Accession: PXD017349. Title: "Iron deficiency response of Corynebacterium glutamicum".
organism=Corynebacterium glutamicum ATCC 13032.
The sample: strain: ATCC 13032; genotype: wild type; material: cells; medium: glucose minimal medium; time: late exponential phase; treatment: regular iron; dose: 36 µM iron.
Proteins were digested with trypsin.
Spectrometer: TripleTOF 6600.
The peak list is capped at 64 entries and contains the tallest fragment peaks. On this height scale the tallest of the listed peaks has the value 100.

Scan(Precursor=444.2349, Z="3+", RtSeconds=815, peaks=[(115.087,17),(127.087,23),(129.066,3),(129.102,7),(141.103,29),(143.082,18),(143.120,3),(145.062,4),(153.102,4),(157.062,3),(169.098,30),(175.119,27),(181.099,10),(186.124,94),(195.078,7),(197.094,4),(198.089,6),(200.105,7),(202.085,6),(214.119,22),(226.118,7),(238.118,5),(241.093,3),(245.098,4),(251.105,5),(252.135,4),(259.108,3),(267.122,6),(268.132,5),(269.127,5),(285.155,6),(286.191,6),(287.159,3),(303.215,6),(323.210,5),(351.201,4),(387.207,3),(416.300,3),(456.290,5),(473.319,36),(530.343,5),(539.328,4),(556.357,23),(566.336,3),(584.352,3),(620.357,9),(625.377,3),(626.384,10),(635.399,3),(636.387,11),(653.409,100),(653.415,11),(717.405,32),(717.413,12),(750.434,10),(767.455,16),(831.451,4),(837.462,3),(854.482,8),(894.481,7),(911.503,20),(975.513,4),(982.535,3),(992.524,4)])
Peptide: NVAAGSNPM(ox)GIKR
How sure: firm
Modifications: oxidation on M9; Monoisotopic mass: 1329.6823 Da; Error: +0.4 ppm; Explained intensity: 58%; Backbone bonds with an ion: 10 of 12; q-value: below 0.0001; Taxon: Corynebacterium glutamicum; Neutral mass: 1329.683 Da; Order not shown by the fragments: N1-V2, G5-S6
Annotated peaks:
* 175.119 = y1
* 186.124 = a2
* 197.094 = b2-NH3
* 200.105 = AAG internal
* 214.119 = b2
* 268.132 = b3-NH3
* 285.155 = b3
* 286.191 = y2-NH3
* 303.215 = y2
* 416.300 = y3
* 456.290 = y4-NH3
* 473.319 = y4
* 556.357 = y5-CH4SO
* 620.357 = y5
* 653.409 = y6-CH4SO
* 717.405 = y6
* 767.455 = y7-CH4SO
* 831.451 = y7
* 854.482 = y8-CH4SO
* 911.503 = y9-CH4SO
* 975.513 = y9